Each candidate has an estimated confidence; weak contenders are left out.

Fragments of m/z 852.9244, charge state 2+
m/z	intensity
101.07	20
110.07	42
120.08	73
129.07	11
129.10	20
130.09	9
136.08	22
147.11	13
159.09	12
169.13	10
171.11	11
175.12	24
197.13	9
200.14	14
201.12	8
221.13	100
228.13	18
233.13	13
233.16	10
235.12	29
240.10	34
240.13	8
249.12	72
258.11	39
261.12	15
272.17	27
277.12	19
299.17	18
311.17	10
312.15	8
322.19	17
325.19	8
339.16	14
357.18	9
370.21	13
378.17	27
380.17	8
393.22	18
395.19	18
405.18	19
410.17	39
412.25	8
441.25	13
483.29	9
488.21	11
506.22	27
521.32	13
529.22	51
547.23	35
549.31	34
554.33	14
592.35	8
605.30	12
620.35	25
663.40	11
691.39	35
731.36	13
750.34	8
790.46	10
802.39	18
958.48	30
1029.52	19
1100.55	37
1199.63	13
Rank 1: TFEQVAAGVAAIHPYM - 99%
Mass error: +0.1 ppm; Cleavages seen: 10 of 15; Precursor neutral mass: 1703.834 Da
Peak labels:
  101.07 imm. Q
  110.07 imm. H
  120.08 imm. F
  129.07 AG internal
  136.08 imm. Y
  171.11 VA internal
  200.14 QV-CO internal
  221.13 a2
  228.13 QV internal
  233.13 PY-CO internal
  235.12 HP internal
  240.10 EQ-H2O internal
  249.12 b2
  258.11 EQ internal
  261.12 PY internal
  277.12 FE internal
  299.17 QVA internal
  322.19 AIH internal
  339.16 EQV-H2O internal
  357.18 EQV internal
  370.21 QVAA internal
  378.17 b3
  393.22 AAIH internal
  405.18 FEQ internal
  410.17 y3
  488.21 b4-H2O
  506.22 b4
  529.22 y4-H2O
  547.23 y4
  605.30 b5
  731.36 y6
  802.39 y7
  958.48 y9
  1029.52 y10
  1100.55 y11
  1199.63 y12

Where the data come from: The sample was obtained from Prorocentrum donghaiense. The sample: material: cells (field phytoplankton); setting: coastal sea, dinoflagellate bloom area; extract: tryptic peptides, high-pH reversed-phase fraction. Proteins were digested with trypsin. These are HCD spectra acquired on Q Exactive HF.